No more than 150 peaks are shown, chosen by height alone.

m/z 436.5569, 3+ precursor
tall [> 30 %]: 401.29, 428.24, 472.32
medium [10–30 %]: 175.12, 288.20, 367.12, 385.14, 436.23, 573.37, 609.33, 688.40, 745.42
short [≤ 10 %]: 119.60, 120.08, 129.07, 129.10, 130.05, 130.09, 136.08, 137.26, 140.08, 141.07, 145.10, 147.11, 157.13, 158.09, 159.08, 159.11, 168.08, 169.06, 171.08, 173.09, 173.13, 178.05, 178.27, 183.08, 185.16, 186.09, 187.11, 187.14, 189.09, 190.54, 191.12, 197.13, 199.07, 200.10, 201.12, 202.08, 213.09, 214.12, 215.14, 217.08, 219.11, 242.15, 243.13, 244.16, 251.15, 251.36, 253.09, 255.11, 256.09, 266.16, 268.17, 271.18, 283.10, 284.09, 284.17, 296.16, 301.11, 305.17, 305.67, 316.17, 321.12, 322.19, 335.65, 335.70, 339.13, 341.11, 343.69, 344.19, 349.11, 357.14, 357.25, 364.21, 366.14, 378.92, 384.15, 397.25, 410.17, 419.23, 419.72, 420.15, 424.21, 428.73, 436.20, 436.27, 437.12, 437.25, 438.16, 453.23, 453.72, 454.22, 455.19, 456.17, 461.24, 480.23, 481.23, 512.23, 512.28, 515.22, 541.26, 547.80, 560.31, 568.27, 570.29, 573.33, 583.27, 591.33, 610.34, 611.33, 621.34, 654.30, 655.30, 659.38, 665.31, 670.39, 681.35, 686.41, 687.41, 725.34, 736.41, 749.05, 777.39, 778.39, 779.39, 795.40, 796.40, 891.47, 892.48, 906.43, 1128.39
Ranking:
1. ELAAQGEPDLHK	strong
Formula: C56H90N16O20; Calculated mass: 1306.6517 Da; Error: -2.2 ppm; Share of listed intensity explained: 13%; From protein: Phosphodiesterase (PDE1A, A0A2I3N850); Precursor neutral mass: 1306.649 Da; Order taken from the database: E1-L2, A3-Q5
Peak labels:
| m/z | ion |
|---|---|
| 147.11 | y1+ |
| 284.17 | y2+ |
| 397.25 | y3+ |
| 512.28 | y4+ |
| 609.33 | y5+ |
| 305.17 | y5++ |
| 795.40 | y7+ |
| 243.13 | b2+ |
| 570.29 | b6+ |
| 129.10 | y1-H2O+ |
| 130.09 | y1-NH3+ |
| 266.16 | y2-H2O+ |
| 591.33 | y5-H2O+ |
| 777.39 | y7-H2O+ |
| 906.43 | y8-NH3+ |
| 453.23 | y8-H2O++ |
| 453.72 | y8-NH3++ |
| 296.16 | b3-H2O+ |
| 215.14 | a2+ |
| 305.67 | y5++ isotope |
| 454.22 | y8-NH3++ isotope |
| 610.34 | y5+ isotope |
| 796.40 | y7+ isotope |

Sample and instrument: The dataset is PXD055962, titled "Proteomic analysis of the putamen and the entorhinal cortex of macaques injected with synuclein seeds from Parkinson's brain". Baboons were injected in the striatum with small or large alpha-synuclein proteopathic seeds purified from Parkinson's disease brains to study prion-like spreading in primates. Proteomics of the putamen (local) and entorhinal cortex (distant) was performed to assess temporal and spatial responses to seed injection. Recorded for this sample: organism: Papio (baboon). The protease here was trypsin. Spectra were acquired by HCD fragmentation; the instrument was Orbitrap Fusion Lumos.